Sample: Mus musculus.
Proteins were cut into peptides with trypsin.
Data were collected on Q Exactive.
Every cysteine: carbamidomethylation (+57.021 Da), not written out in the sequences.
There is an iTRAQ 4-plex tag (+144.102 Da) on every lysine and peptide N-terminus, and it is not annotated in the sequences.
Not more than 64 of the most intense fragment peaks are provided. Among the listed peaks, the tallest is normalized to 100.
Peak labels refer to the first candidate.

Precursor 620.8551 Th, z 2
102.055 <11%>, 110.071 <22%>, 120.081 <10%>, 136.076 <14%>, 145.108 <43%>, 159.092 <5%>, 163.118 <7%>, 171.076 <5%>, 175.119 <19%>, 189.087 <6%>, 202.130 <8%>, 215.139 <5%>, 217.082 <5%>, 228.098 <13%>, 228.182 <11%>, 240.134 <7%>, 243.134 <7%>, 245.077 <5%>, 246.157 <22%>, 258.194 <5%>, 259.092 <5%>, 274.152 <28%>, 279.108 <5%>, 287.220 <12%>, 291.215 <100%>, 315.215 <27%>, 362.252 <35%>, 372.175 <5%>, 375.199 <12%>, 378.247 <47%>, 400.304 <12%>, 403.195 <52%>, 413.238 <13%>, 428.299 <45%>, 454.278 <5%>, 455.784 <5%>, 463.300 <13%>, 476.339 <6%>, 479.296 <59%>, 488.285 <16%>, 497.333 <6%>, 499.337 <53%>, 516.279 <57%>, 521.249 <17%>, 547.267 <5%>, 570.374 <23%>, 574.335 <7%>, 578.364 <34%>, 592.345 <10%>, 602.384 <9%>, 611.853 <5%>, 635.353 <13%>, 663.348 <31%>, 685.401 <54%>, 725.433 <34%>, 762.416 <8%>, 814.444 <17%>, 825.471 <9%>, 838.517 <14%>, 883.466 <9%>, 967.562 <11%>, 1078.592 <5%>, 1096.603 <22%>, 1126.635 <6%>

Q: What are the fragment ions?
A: 291.215 [y1+] | 479.296 [y3+] | 516.279 [b3+] | 403.195 [b2+] | 378.247 [y2+] | 145.108 [whole tag] | 578.364 [y4+] | 725.433 [y5+] | 663.348 [b4+] | 274.152 [b1+] | 246.157 [a1+] | 488.285 [a3+] | 838.517 [y6+] | 635.353 [a4+] | 375.199 [a2+] | 967.562 [y7+] | 102.055 [imm(E)] | 120.081 [imm(F)] | 762.416 [b5+] | 243.134 [int. EL] | 189.087 [int. TS] | 171.076 [int. TS-H2O] | 215.139 [int. EL-CO] | 611.853 [prec-H2O++]

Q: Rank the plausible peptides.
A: EELFVTSK
P(correct): 99%
Runners-up: none found

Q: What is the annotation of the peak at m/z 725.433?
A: m/z 725.433 represents y5+, namely the last 5 residues (FVTSK), charge 1+.

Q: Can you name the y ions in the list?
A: y1, y2, y3, y4, y5, y6 and y7.

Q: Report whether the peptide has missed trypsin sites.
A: None present.